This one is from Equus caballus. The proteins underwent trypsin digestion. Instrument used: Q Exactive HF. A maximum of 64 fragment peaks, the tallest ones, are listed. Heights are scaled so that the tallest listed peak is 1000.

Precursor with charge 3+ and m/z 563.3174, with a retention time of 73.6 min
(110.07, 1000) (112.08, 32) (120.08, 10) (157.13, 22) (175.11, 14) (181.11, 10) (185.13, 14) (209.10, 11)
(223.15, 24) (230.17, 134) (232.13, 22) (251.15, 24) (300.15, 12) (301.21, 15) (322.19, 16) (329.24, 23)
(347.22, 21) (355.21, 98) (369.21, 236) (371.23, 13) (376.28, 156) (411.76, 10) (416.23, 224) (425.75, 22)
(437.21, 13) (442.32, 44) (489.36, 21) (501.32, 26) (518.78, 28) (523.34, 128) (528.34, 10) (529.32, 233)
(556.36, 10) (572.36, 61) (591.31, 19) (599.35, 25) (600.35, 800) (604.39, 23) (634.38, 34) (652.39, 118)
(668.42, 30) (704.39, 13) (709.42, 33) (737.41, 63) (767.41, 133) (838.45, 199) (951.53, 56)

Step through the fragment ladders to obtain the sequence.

With a charge of 3+, the precursor at m/z 563.3174 amounts to 1686.930 Da as a neutral molecule.

The y series goes from the C-terminus, and its starting value is water plus a proton (19.018):
y1 376.28: +357.26 = K(+229.16)
y2 523.34: +147.06 = F
y3 652.39: +129.05 = E
y4 767.41: +115.02 = D
y5 838.45: +71.04 = A
y6 951.53: +113.08 = L/I
How far from the last y ion to MH+? 736.41 = a stretch of undetermined residues

b ions, from the N-terminus, starting at a proton (1.007):
b1 301.21: +300.20 = A with the terminal +229.16
b2 416.23: +115.02 = D
b3 529.32: +113.09 = L/I
b4 600.35: +71.03 = A
b5 737.41: +137.06 = H

The matched peptide is [TMT6plex]-ADIAHLADEFK[TMT6plex], calculated mass 1686.935 Da. The masses do not tell L from I, so that choice is not read from the ladders.

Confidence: near certain, 99%
Peak annotations: H immonium 110.07 | b4 600.35 | b5 2+ 369.21 | b3 529.32 | b2 416.23 | y5 838.45 | y1 376.28 | whole tag 230.17 | y4 767.41 | y2 523.34 | y3 652.39 | b5 737.41 | a4 572.36 | y6 951.53 | y3-H2O 634.38 | a5 709.42 | b8 2+ 518.78 | a3 501.32 | int. HL-CO 223.15 | int. HL 251.15 | b6 2+ 425.75 | int. IA-CO 157.13 | int. IAH 322.19 | b1 301.21 | int. IA 185.13 | int. DIAH 437.21 | int. DIA 300.15 | int. AH 209.10 | int. AH-CO 181.11 | F immonium 120.08